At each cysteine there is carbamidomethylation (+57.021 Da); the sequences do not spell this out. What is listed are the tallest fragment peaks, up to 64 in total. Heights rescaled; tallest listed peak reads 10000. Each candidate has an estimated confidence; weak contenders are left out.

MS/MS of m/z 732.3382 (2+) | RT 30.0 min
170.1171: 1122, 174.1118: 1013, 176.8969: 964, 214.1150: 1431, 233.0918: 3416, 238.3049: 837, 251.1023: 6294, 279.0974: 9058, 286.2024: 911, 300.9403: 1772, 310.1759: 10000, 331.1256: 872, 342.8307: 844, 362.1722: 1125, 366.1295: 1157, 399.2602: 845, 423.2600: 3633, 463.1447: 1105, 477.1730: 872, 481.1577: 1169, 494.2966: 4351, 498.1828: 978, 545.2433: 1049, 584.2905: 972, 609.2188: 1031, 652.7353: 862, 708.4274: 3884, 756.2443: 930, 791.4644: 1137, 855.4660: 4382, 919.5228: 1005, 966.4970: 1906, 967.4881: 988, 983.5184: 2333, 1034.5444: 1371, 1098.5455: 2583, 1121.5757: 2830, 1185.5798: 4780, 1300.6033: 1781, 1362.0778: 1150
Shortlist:
1) YDSDQM(ox)K(hib)ALYK (confidence 90%)
Modifications: oxidation on M6 and hydroxyisobutyrylation on K7
Theoretical neutral mass: 1462.6650 Da
Error: -2.2 ppm
Intensity explained: 79%
Bonds covered: 9 of 10
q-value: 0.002
Neutral mass: 1462.662 Da
Residues whose order the peaks leave open: Y10-K11
Labelled peaks: {"310.1759": "y2", "423.2600": "y3", "494.2966": "y4", "708.4274": "y5", "855.4660": "y6", "983.5184": "y7", "1098.5455": "y8", "1185.5798": "y9", "1300.6033": "y10", "279.0974": "b2", "366.1295": "b3", "481.1577": "b4", "609.2188": "b5", "756.2443": "b6", "791.4644": "y6-CH4SO", "919.5228": "y7-CH4SO", "966.4970": "y7-NH3", "1034.5444": "y8-CH4SO", "1121.5757": "y9-CH4SO", "584.2905": "y9-H2O 2+", "463.1447": "b4-H2O", "251.1023": "a2", "331.1256": "internal-SDQ", "362.1722": "internal-M(ox)K(hib)", "399.2602": "internal-K(hib)AL"}

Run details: Sample details: organism: Botrytis cinerea; strain: B05.10; material: mycelium; genotype: wild type; medium: YEPD; extract: anti-lactyllysine enriched tryptic peptides. The sample was digested using trypsin. Note that the data were acquired on Q Exactive HF with HCD fragmentation.